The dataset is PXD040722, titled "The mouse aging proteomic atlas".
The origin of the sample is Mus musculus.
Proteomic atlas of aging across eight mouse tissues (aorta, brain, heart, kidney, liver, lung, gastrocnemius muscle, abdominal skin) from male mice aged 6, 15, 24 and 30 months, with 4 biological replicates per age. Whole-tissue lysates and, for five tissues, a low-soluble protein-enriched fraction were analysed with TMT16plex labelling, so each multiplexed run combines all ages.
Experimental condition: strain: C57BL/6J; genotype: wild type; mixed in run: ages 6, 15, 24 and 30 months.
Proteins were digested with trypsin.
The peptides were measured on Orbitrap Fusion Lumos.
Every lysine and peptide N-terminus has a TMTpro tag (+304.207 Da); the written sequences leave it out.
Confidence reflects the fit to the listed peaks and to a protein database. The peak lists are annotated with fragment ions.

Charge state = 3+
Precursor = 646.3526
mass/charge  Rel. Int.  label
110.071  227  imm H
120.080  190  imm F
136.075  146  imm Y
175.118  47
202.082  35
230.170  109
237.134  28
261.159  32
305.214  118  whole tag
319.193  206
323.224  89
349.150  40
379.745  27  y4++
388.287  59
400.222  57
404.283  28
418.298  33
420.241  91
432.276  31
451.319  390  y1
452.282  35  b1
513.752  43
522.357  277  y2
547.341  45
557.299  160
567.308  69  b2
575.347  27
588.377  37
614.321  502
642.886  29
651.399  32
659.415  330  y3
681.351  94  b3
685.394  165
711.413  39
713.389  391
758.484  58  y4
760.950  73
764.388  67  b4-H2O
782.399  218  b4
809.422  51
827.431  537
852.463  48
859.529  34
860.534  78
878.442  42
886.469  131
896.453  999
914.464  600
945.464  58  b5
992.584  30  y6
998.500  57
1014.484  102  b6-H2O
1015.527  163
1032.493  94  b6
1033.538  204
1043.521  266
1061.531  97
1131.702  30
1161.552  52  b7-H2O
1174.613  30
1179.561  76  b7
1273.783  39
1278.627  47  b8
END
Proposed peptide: FDNTYSFVHAK
Assignment confidence: 99%
Calculated mass: 1936.0340 Da; Bond coverage: 10 of 10; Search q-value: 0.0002; Protein match: SEC14-like 3 (S. cerevisiae) (Sec14l3, Q5SQ27); Protein's organism: Mus musculus; Precursor neutral mass: 1936.036 Da; Residues the ladder does not order: none